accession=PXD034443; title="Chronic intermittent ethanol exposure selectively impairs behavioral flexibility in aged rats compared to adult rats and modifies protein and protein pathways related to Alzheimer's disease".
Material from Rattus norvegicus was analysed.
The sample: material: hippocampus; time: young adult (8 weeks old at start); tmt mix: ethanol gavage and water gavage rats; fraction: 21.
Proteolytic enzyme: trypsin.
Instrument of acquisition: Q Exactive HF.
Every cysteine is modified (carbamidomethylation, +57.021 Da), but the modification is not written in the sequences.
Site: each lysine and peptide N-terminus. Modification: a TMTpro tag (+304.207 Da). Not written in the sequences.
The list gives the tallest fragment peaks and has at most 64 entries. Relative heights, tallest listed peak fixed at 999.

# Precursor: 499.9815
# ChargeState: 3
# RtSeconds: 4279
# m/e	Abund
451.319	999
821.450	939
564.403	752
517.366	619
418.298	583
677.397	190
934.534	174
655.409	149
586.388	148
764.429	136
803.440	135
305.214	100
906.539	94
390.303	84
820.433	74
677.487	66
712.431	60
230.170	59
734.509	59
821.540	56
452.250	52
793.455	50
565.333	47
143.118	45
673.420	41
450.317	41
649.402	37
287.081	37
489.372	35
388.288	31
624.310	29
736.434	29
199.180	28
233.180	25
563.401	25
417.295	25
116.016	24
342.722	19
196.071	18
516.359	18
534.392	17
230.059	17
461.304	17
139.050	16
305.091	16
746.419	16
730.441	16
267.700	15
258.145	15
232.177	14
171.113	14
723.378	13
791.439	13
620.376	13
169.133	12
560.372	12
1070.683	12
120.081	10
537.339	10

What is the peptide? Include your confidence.
#1 LVCSGLLK	almost certain

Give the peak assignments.
| m/z | ion |
|---|---|
| 143.12 | int. GL-CO |
| 171.11 | int. GL |
| 258.15 | int. SGL |
| 287.08 | int. CSG-H2O |
| 305.09 | int. CSG |
| 305.21 | whole tag |
| 390.30 | a1 |
| 418.30 | b1 |
| 451.32 | y1 |
| 489.37 | a2 |
| 517.37 | b2 |
| 564.40 | y2 |
| 649.40 | a3 |
| 677.40 | b3 |
| 677.49 | y3 |
| 734.51 | y4 |
| 736.43 | a4 |
| 746.42 | b4-H2O |
| 764.43 | b4 |
| 793.46 | a5 |
| 803.44 | b5-H2O |
| 821.45 | b5 |
| 821.54 | y5 |
| 906.54 | a6 |
| 934.53 | b6 |